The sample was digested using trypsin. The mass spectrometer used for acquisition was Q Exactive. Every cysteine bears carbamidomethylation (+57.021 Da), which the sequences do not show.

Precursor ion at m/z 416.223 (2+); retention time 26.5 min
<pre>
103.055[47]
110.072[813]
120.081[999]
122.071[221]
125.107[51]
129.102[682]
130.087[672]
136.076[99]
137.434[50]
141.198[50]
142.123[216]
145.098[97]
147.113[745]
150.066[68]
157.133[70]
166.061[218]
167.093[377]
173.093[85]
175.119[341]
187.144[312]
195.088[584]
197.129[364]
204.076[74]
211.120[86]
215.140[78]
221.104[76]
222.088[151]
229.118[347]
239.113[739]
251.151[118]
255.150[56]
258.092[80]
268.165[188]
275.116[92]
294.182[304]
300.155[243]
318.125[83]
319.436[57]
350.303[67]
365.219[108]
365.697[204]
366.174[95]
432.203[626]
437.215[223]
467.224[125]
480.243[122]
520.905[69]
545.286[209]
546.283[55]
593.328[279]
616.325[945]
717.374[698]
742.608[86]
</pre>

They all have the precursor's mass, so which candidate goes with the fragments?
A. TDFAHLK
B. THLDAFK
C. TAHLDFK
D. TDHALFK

The answer is B, THLDAFK. Matching the b and y ions to the spectrum gives 2 for A, 8 for B, 4 for C and 3 for D.

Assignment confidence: 0.99
Marked peaks: {"147.113": "y(1)", "294.182": "y(2)", "365.219": "y(3)", "480.243": "y(4)", "593.328": "y(5)", "365.697": "y(6)++", "239.113": "b(2)", "467.224": "b(4)", "129.102": "y(1)-H2O", "130.087": "y(1)-NH3", "221.104": "b(2)-H2O", "211.120": "a(2)", "300.155": "int. LDA", "366.174": "int. HLD", "437.215": "int. HLDA", "110.072": "immonium H", "120.081": "immonium F"}